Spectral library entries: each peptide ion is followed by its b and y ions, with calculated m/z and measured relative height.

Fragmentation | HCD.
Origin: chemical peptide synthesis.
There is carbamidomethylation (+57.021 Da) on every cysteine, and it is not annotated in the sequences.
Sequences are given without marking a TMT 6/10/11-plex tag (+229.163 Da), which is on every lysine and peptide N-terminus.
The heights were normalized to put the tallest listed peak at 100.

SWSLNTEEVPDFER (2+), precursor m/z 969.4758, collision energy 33
mz:175.1190, intensity:52, assignment:y1
mz:304.1616, intensity:6, assignment:y2
mz:317.2022, intensity:46, assignment:b1
mz:451.2299, intensity:100, assignment:y3
mz:503.2816, intensity:20, assignment:b2
mz:566.2569, intensity:3, assignment:y4
mz:590.3136, intensity:23, assignment:b3
mz:663.3097, intensity:26, assignment:y5
mz:703.3976, intensity:12, assignment:b4
mz:762.3781, intensity:15, assignment:y6
mz:817.4406, intensity:9, assignment:b5
mz:891.4207, intensity:6, assignment:y7
mz:918.4882, intensity:5, assignment:b6
mz:1020.4633, intensity:3, assignment:y8
mz:1047.5309, intensity:8, assignment:b7
mz:1121.5110, intensity:3, assignment:y9
mz:1176.5735, intensity:15, assignment:b8
mz:1235.5538, intensity:6, assignment:y10
mz:1275.6418, intensity:11, assignment:b9
mz:1348.6379, intensity:3, assignment:y11
mz:1435.6699, intensity:3, assignment:y12
mz:1487.7216, intensity:3, assignment:b11

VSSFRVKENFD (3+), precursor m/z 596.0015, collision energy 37
mz:134.0448, intensity:5, assignment:y1
mz:281.1132, intensity:30, assignment:y2
mz:329.2386, intensity:47, assignment:b1
mz:395.1561, intensity:3, assignment:y3
mz:403.7397, intensity:34, assignment:b5 2+
mz:416.2707, intensity:29, assignment:b2
mz:503.3027, intensity:100, assignment:b3
mz:568.8167, intensity:6, assignment:y7 2+
mz:642.3509, intensity:9, assignment:y8 2+
mz:650.3711, intensity:28, assignment:b4
mz:685.8669, intensity:6, assignment:y9 2+
mz:729.3829, intensity:46, assignment:y10 2+
mz:753.4457, intensity:6, assignment:b9 2+
mz:881.4566, intensity:18, assignment:y5
mz:905.5406, intensity:5, assignment:b6
mz:980.5250, intensity:9, assignment:y6

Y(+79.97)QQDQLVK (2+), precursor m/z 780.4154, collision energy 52
mz:376.2757, intensity:68, assignment:y1
mz:473.1999, intensity:100, assignment:b1
mz:475.3441, intensity:28, assignment:y2
mz:588.4282, intensity:9, assignment:y3
mz:601.2584, intensity:32, assignment:b2
mz:729.3170, intensity:13, assignment:b3
mz:844.3440, intensity:52, assignment:b4
mz:972.4025, intensity:11, assignment:b5

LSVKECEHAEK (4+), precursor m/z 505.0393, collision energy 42
mz:343.2543, intensity:11, assignment:b1
mz:357.2108, intensity:13, assignment:y4 2+
mz:376.2757, intensity:45, assignment:y1
mz:430.2863, intensity:13, assignment:b2
mz:443.8099, intensity:30, assignment:b4 2+
mz:481.2673, intensity:12, assignment:b8 3+
mz:501.7474, intensity:1, assignment:y6 2+
mz:504.9464, intensity:3, assignment:b9 3+
mz:505.3183, intensity:100, assignment:y2
mz:508.3312, intensity:47, assignment:b5 2+
mz:529.3547, intensity:5, assignment:b3
mz:547.9605, intensity:1, assignment:b10 3+
mz:558.9677, intensity:3, assignment:y10 3+
mz:576.3555, intensity:73, assignment:y3
mz:588.3466, intensity:31, assignment:b6 2+
mz:652.8679, intensity:54, assignment:b7 2+
mz:713.4144, intensity:8, assignment:y4
mz:721.3973, intensity:4, assignment:b8 2+
mz:744.8977, intensity:1, assignment:y8 2+
mz:756.9159, intensity:1, assignment:b9 2+
mz:842.4570, intensity:1, assignment:y5
mz:1002.4876, intensity:1, assignment:y6

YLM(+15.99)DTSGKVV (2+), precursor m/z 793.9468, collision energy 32
mz:393.2336, intensity:89, assignment:b1
mz:506.3176, intensity:54, assignment:b2
mz:574.4125, intensity:7, assignment:y3
mz:631.4340, intensity:23, assignment:y4
mz:653.3530, intensity:16, assignment:b3
mz:685.8732, intensity:45, assignment:b8 2+
mz:718.4661, intensity:27, assignment:y5
mz:735.4073, intensity:77, assignment:b9 2+
mz:768.3799, intensity:46, assignment:b4
mz:819.5137, intensity:100, assignment:y6
mz:869.4276, intensity:5, assignment:b5
mz:934.5406, intensity:30, assignment:y7
mz:956.4597, intensity:5, assignment:b6
mz:1081.5760, intensity:14, assignment:y8
mz:1194.6602, intensity:16, assignment:y9